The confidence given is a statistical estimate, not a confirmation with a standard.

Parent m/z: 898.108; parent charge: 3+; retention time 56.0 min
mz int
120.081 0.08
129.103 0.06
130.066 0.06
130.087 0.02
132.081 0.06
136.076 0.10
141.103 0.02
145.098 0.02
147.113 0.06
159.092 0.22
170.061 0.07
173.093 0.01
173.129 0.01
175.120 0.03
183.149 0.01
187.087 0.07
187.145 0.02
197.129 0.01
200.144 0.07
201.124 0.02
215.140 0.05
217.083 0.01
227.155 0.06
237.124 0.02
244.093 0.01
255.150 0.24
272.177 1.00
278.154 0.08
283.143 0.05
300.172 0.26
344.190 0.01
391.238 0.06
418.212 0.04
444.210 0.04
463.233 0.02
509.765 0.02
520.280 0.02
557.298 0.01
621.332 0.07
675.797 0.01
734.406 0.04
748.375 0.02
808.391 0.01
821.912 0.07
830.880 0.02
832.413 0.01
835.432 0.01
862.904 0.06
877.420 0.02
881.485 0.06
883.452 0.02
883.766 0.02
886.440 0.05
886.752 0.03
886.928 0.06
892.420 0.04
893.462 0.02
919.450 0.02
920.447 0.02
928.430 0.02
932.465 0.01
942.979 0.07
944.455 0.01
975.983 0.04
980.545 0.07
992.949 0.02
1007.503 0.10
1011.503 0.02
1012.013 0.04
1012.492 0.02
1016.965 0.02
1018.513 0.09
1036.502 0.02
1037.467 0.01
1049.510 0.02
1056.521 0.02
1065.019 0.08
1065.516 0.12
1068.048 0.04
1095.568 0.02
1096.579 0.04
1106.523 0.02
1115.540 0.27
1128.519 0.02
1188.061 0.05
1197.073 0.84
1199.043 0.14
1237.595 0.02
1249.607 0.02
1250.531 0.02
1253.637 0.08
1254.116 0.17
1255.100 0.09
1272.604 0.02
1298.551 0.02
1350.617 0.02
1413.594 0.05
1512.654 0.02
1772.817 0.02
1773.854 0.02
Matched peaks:
* 147.11 = y1+ +K
* 278.15 = y2+ +M
* 391.24 = y3+ +L
* 520.28 = y4+ +E
* 621.33 = y5+ +T
* 734.41 = y6+ +L
* 881.49 = y7+ +F
* 980.55 = y8+ +V
* 1095.57 = y9+ +D
* 748.38 = y12++ +RED
* 821.91 = y13++ +F
* 886.44 = y14++ +E
* 942.98 = y15++ +L
* 1007.50 = y16++ +E
* 1065.02 = y17++ +D
* 1115.54 = y18++ +T
* 1197.07 = y19++ +Y
* 300.17 = b2+ +WI
* 463.23 = b3+ +Y
* 1036.50 = b16++
* 129.10 = y1-H2O+
* 130.09 = y1-NH3+
* 877.42 = y14-H2O++
* 1106.52 = y18-H2O++
* 1188.06 = y19-H2O++
* 272.18 = a2+
* 892.42 = p-NH3+++
* 187.15 = internal LT-CO
* 197.13 = internal LT-H2O
* 215.14 = internal LT
* 217.08 = internal TD
* 120.08 = immonium F
* 136.08 = immonium Y
* 159.09 = immonium W
* 1065.52 = y17++ iso1
Sequences that fit:
- WIYTDELEFREDDVFLTELMK: 0.90
PTMs: none
Monoisotopic mass: 2691.2778 Da
Share of listed intensity explained: 63%
Backbone bonds with an ion: 17 of 20
Observed mass: 2691.302 Da

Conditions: Biological source: Homo sapiens. Digested with trypsin. MS/MS fragmentation: HCD.